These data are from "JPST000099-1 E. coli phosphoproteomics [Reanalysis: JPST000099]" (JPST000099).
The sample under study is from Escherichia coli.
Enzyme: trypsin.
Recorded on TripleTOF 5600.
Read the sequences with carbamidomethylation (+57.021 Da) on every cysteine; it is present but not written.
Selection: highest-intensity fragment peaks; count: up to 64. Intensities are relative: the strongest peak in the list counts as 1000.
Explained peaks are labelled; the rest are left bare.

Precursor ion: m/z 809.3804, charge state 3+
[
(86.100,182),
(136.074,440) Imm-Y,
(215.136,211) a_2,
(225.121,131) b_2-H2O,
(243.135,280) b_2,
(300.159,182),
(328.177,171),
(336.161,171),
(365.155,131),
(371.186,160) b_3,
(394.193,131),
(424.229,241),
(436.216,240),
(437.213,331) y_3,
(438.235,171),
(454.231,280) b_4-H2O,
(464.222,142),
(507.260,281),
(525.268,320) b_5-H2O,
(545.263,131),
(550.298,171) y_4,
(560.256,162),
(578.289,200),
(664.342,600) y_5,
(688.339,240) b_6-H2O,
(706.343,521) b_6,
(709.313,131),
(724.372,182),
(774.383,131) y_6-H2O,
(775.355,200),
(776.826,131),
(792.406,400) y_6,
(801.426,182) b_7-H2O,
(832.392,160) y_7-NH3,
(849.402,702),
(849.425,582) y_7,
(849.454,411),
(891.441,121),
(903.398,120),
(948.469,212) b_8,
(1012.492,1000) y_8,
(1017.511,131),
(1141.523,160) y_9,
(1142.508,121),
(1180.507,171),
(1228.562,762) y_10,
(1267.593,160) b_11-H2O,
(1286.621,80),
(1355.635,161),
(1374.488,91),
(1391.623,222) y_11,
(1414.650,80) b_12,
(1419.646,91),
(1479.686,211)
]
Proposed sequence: EIQTAYLESYSEYGQNIFDR
Posterior probability: 0.99
Not ruled out: n/a
PTMs: none
Theoretical neutral mass: 2425.1074 Da
Explained intensity: 58%
Cleavages seen: 13 of 19
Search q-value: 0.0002
Source protein: Serine/threonine kinase YeaG (yeaG, P0ACY5)
Position in protein: 486-505
Taxon: Escherichia coli
Neutral mass: 2425.119 Da
Residues the ladder does not order: E1-I2, T4-Y6, L7-E8, F18-R20